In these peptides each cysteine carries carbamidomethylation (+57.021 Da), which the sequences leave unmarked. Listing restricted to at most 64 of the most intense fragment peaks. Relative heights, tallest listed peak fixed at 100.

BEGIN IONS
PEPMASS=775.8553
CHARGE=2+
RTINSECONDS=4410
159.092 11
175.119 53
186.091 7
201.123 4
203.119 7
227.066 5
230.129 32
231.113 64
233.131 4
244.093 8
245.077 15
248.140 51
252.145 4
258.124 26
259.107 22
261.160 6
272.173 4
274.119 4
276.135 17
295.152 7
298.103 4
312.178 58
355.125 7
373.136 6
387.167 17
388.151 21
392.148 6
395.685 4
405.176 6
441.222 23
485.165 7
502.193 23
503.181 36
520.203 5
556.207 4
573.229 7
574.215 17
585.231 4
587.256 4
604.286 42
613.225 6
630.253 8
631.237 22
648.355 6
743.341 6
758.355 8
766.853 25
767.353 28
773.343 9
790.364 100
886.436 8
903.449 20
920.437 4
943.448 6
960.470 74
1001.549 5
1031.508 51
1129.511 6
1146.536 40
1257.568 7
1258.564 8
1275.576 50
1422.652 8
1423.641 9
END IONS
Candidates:
1) QFEDAGIWYEHR | confident, 99%
Modified residues: none | Formula: C71H95N19O21 | Calculated monoisotopic mass: 1549.6950 Da | Mass error: +0.7 ppm | Bond coverage: 11 of 11 | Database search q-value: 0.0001
Assignments:
159.092 → immonium W
175.119 → y1
227.066 → int ED-H2O
244.093 → int DAG
245.077 → int ED
248.140 → a2
258.124 → b2-H2O
259.107 → b2-NH3
276.135 → b2
295.152 → y2-NH3
312.178 → y2
373.136 → int EDAG
387.167 → b3-H2O
388.151 → b3-NH3
392.148 → int FED
405.176 → b3
441.222 → y3
502.193 → b4-H2O
503.181 → b4-NH3
520.203 → b4
573.229 → b5-H2O
574.215 → b5-NH3
587.256 → y4-NH3
604.286 → y4
630.253 → b6-H2O
631.237 → b6-NH3
743.341 → b7-H2O
766.853 → precursor-H2O^2+
767.353 → precursor-H2O^2+ isotope
773.343 → y5-NH3
790.364 → y5
903.449 → y6
943.448 → y7-NH3
960.470 → y7
1031.508 → y8
1129.511 → y9-NH3
1146.536 → y9
1257.568 → y10-H2O
1258.564 → y10-H2O isotope
1275.576 → y10
1422.652 → y11

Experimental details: Sample species: Bombyx mori. Sample conditions: material: whole animal; time: egg, freshly laid (white); stage: egg. Digested with trypsin. MS/MS on Orbitrap Exploris 480, fragmentation by HCD.